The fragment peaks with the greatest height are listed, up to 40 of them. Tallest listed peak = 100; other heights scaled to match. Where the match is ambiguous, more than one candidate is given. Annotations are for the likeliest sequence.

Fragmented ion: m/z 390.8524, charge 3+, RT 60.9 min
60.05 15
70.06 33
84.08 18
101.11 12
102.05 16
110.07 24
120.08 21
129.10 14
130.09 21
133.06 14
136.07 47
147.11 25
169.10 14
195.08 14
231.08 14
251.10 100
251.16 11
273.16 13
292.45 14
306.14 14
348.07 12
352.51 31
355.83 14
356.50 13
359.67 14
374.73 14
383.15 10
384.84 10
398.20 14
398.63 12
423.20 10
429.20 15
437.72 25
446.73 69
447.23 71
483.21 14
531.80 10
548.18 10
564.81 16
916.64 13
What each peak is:
| m/z | ion |
|---|---|
| 147.11 | y1 |
| 398.20 | y7++ |
| 446.73 | y8++ |
| 352.51 | y9+++ |
| 129.10 | y1-H2O |
| 130.09 | y1-NH3 |
| 437.72 | y8-H2O++ |
| 251.10 | a2 |
| 70.06 | Imm-P |
| 84.08 | Imm-K-NH3 |
| 101.11 | Imm-K |
| 136.07 | Imm-Y |
| 447.23 | y8++ isotope |
Likeliest peptide: DYPPELSALK + a calcium ion in place of two protons (+37.947 Da) (site open) (low)
Observed mass: 1169.535 Da

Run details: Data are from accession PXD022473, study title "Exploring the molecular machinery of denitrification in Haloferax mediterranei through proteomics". The sample was prepared from Haloferax mediterranei ATCC 33500. Sample conditions: strain: R-4 (ATCC 33500); material: membrane fraction (detergent micelles); genotype: wild type; treatment: anaerobic with 50 mM nitrate (denitrifying); time: 6 days anaerobic incubation; medium: 20% salt water with 0.5% yeast extract; extract: Triton X-100 solubilised membrane proteins; method: reversed-phase peptide LC, positive ESI QTOF, Auto MS/MS. Cleaved with trypsin. Fragmentation: CID.